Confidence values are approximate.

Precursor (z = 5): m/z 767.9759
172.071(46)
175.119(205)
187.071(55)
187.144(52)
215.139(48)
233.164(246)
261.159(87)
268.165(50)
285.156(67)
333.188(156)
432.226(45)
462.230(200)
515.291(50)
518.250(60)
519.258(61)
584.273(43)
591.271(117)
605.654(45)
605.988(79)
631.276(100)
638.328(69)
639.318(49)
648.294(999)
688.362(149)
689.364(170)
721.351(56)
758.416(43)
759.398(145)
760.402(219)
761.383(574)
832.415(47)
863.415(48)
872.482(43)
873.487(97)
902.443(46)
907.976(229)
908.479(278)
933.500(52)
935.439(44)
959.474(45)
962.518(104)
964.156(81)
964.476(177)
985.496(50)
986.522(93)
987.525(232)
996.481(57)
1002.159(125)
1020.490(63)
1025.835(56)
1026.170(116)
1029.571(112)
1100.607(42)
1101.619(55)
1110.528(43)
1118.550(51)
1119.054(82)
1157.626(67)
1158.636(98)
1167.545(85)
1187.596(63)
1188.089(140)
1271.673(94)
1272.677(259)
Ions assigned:
mz,ion
175.119,y1 +R
333.188,y3 +GT
462.230,y4 +E
591.271,y5 +E
648.294,y6 +G
761.383,y7 +L
832.415,y8 +A
638.328,b6
1167.545,b11
584.273,b11^2+
1119.054,b21^2+
1187.596,b22^2+ +H
902.443,b25^3+ +PFS
964.156,b27^3+ +AN
1002.159,b28^3+ +N
1025.835,b29^3+ +A
631.276,y6-17
268.165,b3-18
1020.490,b10-18
1110.528,b21-17^2+
187.071,internal DA
187.144,internal TI-28
215.139,internal TI
1026.170,b29^3+ isotope
1188.089,b22^2+ isotope
Sequence: ATITNHMPTAELQALDAAHHLHPFSANNALGEEGTR
Conf.: 0.90
Mods: none
Formula: C164H255N51O54S
Monoisotopic mass: 3834.8496 Da
Intensity explained: 48%
Bond coverage: 13 of 35
Source protein: Aminotransferase, class III (SPO3471, Q5LMU1)
Position in protein: 2-37

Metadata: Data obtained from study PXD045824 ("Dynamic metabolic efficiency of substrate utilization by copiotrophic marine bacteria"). Species in the dataset: Alteromonas macleodii and Ruegeria pomeroyi DSS-3. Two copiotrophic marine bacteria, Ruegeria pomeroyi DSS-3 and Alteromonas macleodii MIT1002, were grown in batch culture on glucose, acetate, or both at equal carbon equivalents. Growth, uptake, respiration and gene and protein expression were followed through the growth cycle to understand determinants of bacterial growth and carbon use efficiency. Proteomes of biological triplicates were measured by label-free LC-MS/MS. Sample details: strain: DSS-3; material: cells; medium: glucose + acetate. The peptides result from digestion with trypsin. Which instrument? Orbitrap Fusion.